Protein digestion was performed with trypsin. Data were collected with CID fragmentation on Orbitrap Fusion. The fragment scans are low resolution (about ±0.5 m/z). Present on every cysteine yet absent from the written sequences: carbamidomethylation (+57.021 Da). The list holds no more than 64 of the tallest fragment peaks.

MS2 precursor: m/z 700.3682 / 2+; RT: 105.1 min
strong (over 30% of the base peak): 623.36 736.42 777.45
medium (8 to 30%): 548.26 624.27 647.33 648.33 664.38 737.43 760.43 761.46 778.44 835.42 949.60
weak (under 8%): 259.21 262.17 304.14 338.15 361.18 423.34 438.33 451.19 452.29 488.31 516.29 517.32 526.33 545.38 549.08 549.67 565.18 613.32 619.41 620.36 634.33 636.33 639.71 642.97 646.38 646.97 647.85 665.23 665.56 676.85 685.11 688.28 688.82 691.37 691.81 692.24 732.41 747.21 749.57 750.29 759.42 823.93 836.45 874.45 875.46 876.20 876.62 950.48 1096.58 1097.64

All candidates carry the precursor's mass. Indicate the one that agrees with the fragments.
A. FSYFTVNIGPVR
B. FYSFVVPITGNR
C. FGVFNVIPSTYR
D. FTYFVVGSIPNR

C, peptide FGVFNVIPSTYR.

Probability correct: 99%
Annotated peaks: y5 (623.36) | y6 (736.42) | b7 (777.45) | b6-NH3 (647.33) | y5 13C (624.27) | b6 (664.38) | b7-NH3 (760.43) | y6 13C (737.43) | y7 (835.42) | y8 (949.60) | b5-NH3 (548.26) | b7 13C (778.44) | b7-NH3 13C (761.46) | y9 (1096.58) | b3 (304.14) | y8 13C (950.48) | a6 (636.33) | y7 13C (836.45) | b7-H2O (759.42) | y4 (526.33) | b6-H2O (646.38) | b4 (451.19) | b6 13C (665.23) | precursor-H2O++ (691.37) | y2 (338.15) | a4 (423.34) | b5-NH3 13C (549.08) | b8 (874.45)